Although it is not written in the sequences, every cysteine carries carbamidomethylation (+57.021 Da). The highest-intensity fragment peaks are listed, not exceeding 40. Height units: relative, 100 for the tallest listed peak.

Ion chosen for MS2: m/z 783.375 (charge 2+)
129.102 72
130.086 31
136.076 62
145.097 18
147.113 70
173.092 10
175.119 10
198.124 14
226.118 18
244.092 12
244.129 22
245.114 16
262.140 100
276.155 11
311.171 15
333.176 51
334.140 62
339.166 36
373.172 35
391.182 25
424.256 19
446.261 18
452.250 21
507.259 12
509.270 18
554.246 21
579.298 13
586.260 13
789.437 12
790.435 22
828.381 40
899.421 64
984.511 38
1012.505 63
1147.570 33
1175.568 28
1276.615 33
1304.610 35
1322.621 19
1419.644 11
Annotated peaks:
* 262.140 = y2
* 129.102 = y1-H2O
* 147.113 = y1
* 899.421 = b8
* 1012.505 = b9
* 136.076 = immonium Y
* 828.381 = b7
* 984.511 = a9
* 373.172 = y3-H2O
* 1304.610 = b11
* 1276.615 = a11
* 1147.570 = a10
* 130.086 = y1-NH3
* 1175.568 = b10
* 391.182 = y3
* 244.129 = y2-H2O
* 554.246 = y4
* 245.114 = y2-NH3
* 586.260 = b5
* 1419.644 = b12
Putative peptide: ANRDEIEALYEN(deam)K
Assignment confidence: 99%
Molecular formula: C66H104N18O26 | Share of listed intensity explained: 66% | Backbone bonds with an ion: 7 of 12 | Order not fixed by the main ion series: A1-E5, I6-E7

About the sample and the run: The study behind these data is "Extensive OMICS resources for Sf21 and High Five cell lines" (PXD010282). Species listed for the study: Spodoptera frugiperda and Trichoplusia ni. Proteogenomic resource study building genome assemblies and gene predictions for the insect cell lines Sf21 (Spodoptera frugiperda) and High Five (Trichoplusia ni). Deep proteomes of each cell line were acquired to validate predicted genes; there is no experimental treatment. Sample details: strain: Sf21; material: cells; extract: tryptic peptides, high pH reversed-phase prefractionated; method: MaxQuant Andromeda peak list, HCD FTMS. Peptides were generated by digestion with trypsin. These are deconvoluted peaks, so an ion of higher charge, the precursor included, can appear at its 1+ m/z.